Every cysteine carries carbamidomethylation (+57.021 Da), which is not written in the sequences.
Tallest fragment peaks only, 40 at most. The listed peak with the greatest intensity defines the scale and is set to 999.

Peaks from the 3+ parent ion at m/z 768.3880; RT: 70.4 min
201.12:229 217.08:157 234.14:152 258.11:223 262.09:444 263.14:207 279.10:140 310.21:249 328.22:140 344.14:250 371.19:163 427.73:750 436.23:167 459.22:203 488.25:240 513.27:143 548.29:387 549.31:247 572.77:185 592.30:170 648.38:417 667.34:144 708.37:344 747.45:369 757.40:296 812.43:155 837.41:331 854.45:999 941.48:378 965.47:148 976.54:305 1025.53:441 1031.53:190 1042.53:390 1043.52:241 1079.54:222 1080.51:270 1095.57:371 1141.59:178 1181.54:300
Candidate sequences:
1) TCPSISSAISSAVTSPPVGNQSR [0.90]
Formula: C94H159N29O36S; Theoretical neutral mass: 2302.1223 Da; Cleavages seen: 6 of 22; Protein's organism: Mus musculus; Measured neutral mass: 2302.142 Da; Stretches of unproven order: T1-C2, P3-A12, P17-R23
Peak identities:
854.45 → y8+
427.73 → y8++
262.09 → b2+
1042.53 → y10+
941.48 → y9+
837.41 → y8-NH3+
757.40 → y7+
1141.59 → y11+

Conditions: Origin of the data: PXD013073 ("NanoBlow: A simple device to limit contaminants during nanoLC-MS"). The sample was sourced from Mus musculus. The sample: material: brain tryptic digest; dose: 100 ng peptide injected. The digesting enzyme was trypsin. Data were collected with HCD fragmentation on Q Exactive.